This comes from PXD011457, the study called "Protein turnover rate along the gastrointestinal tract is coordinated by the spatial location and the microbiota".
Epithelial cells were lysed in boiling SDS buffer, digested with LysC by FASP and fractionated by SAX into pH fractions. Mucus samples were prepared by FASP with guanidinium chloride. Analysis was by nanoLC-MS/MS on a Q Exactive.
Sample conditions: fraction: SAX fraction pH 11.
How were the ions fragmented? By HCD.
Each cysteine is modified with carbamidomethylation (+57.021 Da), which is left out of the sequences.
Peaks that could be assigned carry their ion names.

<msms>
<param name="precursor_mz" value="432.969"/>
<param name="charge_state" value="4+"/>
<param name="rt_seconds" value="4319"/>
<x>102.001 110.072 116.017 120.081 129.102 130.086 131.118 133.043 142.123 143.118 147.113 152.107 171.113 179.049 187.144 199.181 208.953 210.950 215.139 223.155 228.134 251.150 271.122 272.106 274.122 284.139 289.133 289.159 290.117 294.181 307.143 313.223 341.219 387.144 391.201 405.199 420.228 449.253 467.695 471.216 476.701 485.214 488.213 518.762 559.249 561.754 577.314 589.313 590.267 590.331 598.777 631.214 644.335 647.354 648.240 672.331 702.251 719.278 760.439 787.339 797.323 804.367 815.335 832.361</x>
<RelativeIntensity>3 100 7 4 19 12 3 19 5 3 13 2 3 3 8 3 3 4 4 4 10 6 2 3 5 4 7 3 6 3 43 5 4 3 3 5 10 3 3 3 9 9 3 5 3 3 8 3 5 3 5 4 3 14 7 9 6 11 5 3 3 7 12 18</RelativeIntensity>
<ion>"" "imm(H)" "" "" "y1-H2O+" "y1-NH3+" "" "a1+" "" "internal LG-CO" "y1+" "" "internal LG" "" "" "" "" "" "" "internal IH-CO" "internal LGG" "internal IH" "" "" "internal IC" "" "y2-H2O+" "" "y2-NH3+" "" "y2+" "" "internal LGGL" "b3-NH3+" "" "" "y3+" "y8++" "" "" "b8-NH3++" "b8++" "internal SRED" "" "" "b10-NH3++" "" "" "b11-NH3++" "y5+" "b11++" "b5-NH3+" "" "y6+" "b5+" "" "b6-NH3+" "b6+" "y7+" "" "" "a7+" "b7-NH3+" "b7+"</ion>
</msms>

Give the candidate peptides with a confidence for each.
1) CSREDAIHLGGLICK [firm]

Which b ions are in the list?
b5, b6, b7, b8 and b11.

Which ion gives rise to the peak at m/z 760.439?
For m/z 760.439, the assignment is y7+: the last 7 residues (LGGLICK), charge 1+.

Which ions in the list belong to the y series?
y1, y2, y3, y5, y6, y7 and y8.